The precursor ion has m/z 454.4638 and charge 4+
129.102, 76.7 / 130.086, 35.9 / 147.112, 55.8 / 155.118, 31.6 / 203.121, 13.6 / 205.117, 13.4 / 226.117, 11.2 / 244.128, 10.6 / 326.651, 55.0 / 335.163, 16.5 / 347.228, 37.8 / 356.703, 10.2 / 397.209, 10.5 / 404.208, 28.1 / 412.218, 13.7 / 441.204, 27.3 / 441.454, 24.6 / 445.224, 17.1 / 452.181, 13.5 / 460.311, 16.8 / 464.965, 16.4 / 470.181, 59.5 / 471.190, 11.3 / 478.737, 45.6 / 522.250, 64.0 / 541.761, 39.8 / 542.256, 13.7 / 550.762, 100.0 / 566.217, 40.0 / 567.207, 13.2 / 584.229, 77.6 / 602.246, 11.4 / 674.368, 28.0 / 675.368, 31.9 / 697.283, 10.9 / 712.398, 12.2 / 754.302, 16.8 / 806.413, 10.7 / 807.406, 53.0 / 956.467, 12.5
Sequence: EDDKNIGSDEDHLSLK (prob. 99%)
Mods: none
Elemental formula: C74H119N21O32
Calculated mass: 1813.8330 Da
Taxon: Homo sapiens
Stretches of unproven order: E1-N5, D9-E10, D11-H12, S14-L15
Fragment assignments: 147.112: y1; 347.228: y3; 460.311: y4; 712.398: y6; 356.703: y6++; 956.467: y8; 478.737: y8++; 522.250: y9++; 550.762: y10++; 602.246: b5; 129.102: y1-H2O; 130.086: y1-NH3; 412.218: y7-H2O++; 541.761: y10-H2O++; 542.256: y10-NH3++; 470.181: b4-H2O; 584.229: b5-H2O; 244.128: DK internal

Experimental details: Organism(s): Homo sapiens. Peptide fragmentation: HCD.